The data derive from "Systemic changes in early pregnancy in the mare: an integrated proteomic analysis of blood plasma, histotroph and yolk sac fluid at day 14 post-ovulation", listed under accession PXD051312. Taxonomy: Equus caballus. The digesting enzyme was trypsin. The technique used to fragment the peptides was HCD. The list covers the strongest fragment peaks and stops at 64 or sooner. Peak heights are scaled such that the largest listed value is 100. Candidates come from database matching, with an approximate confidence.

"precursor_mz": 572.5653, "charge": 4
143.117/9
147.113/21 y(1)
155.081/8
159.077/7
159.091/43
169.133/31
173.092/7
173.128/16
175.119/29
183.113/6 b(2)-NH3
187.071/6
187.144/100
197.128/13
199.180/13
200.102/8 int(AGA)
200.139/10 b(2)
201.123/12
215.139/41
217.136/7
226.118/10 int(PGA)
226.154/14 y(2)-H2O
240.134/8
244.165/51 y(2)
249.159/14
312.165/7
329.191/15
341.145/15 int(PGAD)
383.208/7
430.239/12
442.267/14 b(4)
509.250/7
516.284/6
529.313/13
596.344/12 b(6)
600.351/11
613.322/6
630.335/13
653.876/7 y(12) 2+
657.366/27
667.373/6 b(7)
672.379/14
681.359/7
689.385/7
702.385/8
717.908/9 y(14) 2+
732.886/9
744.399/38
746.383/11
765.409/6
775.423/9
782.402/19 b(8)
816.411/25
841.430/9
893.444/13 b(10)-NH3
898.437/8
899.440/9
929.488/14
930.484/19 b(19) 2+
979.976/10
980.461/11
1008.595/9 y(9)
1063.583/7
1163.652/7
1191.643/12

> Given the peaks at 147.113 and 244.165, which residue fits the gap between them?
They sit 97.052 apart, and that matches proline (P) (residue mass 97.053).

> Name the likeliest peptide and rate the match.
1. KAELPGADAGAAQVPREPTALPK (prob. 99%)

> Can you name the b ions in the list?
b2, b4, b6, b7, b8 and b19.

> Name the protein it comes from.
NudC domain-containing protein 3 (NUDCD3, A0A3Q2I9Q1), residues 148 to 170.

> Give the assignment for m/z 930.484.
mz=930.484; ion=b(19) 2+; description=the first 19 residues (KAELPGADAGAAQVPREPT), charge 2+

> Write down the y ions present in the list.
y1, y2, y9, y12 and y14.